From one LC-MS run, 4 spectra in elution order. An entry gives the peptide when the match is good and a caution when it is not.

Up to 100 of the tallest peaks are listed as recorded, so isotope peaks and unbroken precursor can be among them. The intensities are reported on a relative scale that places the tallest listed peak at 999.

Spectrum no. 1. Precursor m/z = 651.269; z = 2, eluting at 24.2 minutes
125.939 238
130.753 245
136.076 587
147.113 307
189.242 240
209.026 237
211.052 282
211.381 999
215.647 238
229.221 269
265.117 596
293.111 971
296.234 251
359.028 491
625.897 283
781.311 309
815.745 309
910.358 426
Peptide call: YEVEGSENC[Carbamidomethyl]SK
Chance of being right: 0.90
PTMs: carbamidomethylation on C9
Ion assignments: b2 = 293.111, a2 = 265.117, Y immonium = 136.076, y8 = 910.358, y7 = 781.311, y1 = 147.113

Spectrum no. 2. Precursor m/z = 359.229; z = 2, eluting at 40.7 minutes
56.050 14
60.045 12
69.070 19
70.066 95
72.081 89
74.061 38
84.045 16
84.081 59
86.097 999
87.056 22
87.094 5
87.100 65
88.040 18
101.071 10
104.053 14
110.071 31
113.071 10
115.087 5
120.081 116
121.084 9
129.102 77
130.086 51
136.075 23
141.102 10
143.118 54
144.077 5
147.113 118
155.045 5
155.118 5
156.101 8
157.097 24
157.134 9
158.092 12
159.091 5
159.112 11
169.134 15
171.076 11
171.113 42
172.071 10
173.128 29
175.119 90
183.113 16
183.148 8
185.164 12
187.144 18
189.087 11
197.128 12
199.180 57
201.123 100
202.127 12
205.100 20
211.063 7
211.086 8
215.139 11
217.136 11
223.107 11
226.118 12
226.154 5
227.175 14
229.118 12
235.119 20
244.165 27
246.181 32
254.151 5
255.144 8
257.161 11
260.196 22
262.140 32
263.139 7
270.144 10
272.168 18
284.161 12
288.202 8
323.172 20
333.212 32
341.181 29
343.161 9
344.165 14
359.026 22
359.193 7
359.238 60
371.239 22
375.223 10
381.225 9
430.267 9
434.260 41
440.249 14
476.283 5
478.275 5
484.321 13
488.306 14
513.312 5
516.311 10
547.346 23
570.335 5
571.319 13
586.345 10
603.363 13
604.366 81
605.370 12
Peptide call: not identified

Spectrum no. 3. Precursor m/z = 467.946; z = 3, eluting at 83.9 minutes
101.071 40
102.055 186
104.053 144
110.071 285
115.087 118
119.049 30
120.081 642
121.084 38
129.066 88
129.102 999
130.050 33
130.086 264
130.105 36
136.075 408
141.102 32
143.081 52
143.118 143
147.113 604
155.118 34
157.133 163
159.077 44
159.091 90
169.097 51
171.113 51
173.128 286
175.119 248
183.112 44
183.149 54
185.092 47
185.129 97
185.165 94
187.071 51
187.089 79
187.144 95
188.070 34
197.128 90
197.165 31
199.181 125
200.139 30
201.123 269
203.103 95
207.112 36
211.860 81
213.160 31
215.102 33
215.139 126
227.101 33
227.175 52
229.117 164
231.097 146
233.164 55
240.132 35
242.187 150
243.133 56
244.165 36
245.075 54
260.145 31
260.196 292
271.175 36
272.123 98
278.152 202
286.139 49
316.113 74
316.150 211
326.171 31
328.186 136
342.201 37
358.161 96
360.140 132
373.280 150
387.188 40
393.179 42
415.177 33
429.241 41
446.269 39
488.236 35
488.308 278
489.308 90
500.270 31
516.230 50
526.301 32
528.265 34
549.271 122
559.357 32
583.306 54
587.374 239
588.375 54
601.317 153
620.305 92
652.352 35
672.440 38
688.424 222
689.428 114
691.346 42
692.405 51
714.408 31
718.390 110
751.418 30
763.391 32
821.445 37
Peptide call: LKTEELTVDLLK
Chance of being right: 0.98
PTMs: none
Ion assignments: y1-H2O = 129.102, y1 = 147.113, y2 = 260.196, y4 = 488.308, y1-NH3 = 130.086, y5 = 587.374, y6 = 688.424, int(TVD) = 316.150, E immonium = 102.055, b5 = 601.317, b2 = 242.187, y3 = 373.280, int(VDL) = 328.186, int(TEE) = 360.140, y6 13C = 689.428, y3++ = 187.144, y4 13C = 489.308, b5-H2O = 583.306, y5 13C = 588.375, int(DLL) = 342.201, y1-H2O 13C = 130.105, int(KTEE) = 488.236, b6 = 714.408

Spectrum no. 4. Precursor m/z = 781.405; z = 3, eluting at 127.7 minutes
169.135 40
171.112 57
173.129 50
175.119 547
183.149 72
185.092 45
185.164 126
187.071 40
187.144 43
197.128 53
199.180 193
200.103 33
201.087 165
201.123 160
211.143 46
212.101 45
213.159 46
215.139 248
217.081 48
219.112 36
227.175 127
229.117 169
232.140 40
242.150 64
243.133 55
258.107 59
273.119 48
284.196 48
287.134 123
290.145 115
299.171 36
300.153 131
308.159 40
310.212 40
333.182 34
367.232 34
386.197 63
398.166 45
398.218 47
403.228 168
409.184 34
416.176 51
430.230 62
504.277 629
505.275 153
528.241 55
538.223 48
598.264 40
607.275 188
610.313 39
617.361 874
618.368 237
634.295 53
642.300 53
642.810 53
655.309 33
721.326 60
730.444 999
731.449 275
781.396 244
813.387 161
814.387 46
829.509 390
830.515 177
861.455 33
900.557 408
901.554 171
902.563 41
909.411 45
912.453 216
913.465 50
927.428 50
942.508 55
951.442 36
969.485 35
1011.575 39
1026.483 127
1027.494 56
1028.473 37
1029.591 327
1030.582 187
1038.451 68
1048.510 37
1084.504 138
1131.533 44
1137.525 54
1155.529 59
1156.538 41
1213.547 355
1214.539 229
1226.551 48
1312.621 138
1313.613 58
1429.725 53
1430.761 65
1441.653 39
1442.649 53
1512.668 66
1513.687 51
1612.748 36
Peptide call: no reliable match

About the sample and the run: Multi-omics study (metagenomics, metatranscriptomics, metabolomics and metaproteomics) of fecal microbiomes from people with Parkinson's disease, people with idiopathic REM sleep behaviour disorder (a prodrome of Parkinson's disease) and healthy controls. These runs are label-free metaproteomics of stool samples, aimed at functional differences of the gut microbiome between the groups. Fecal proteins reduced (DTT), alkylated (iodoacetamide), SP3 bead clean-up, trypsin digestion, two peptide elution fractions; nanoLC on Acclaim PepMap C18 coupled via TriVersa NanoMate to Q Exactive HF, full MS 350-1550 m/z at 120,000 resolution, label-free. Experimental condition: organism: human gut metagenome; material: feces. Protease for the digest: trypsin. Tandem mass spectra were obtained on Q Exactive HF.